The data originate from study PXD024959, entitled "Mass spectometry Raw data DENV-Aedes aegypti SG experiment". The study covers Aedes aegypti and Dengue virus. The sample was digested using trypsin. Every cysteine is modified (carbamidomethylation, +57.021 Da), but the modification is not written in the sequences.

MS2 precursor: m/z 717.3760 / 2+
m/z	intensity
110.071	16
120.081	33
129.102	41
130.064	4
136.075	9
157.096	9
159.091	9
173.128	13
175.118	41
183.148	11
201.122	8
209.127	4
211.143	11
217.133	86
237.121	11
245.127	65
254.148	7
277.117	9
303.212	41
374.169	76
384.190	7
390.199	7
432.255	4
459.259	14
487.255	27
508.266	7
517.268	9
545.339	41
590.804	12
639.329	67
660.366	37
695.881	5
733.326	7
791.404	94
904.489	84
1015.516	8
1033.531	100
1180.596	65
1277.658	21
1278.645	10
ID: (+43.01)-IPFEIMDLEKR
Estimated confidence: 0.80
Fragment matches: 1033.531 is y(8), 791.404 is y(6), 217.133 is PF-CO internal, 904.489 is y(7), 374.169 is PFE internal, 639.329 is y(10) 2+, 245.127 is PF internal, 1180.596 is y(9), 175.118 is y(1), 545.339 is y(4), 129.102 is a(1), 303.212 is y(2), 660.366 is y(5), 120.081 is imm F, 487.255 is PFEI internal, 1277.658 is y(10), 590.804 is y(9) 2+, 277.117 is FE internal, 157.096 is b(1), 517.268 is y(8) 2+, 1015.516 is y(8)-H2O, 508.266 is y(8)-H2O 2+, 390.199 is FEI internal, 254.148 is b(2), 432.255 is y(3)